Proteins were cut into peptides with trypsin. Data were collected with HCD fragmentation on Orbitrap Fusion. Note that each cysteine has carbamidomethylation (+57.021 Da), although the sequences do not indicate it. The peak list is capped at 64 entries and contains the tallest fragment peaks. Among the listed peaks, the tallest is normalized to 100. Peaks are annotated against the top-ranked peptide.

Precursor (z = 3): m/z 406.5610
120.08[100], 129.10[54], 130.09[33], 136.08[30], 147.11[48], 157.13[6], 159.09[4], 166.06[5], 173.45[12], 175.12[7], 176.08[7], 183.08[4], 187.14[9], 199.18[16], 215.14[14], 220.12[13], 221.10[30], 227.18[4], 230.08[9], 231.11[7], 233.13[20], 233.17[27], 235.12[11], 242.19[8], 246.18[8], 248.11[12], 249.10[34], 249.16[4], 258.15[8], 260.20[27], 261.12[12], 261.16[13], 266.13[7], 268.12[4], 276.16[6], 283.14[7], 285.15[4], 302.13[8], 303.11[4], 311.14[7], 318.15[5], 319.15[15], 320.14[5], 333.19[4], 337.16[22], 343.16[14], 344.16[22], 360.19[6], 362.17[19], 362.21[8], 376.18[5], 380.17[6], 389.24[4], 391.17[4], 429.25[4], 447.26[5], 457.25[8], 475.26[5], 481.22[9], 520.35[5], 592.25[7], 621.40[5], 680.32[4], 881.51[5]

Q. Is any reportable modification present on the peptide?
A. No, none.

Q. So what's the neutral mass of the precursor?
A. Applying (m/z − 1.00728) × 3 yields 1216.661 Da.

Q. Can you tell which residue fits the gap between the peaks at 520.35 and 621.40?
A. A residue mass of 101.05, that of threonine (T), matches the observed gap of 101.05.

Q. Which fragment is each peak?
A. y(1) (147.11), y(2) (260.20), y(4) (520.35), y(5) (621.40), y(7) (881.51), b(3) (337.16), y(1)-H2O (129.10), y(1)-NH3 (130.09), y(2)-H2O (242.19), b(2)-NH3 (183.08), b(3)-H2O (319.15), b(3)-NH3 (320.14), b(6)-H2O (680.32), PYT-H2O internal (344.16), PYT internal (362.17), TIF internal (362.21), PYTI internal (475.26), imm(F) (120.08), imm(Y) (136.08)

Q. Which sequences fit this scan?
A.
1. AQHPYTIFLK [0.99]

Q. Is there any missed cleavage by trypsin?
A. Zero missed sites.

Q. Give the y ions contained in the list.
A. y1, y2, y4, y5 and y7.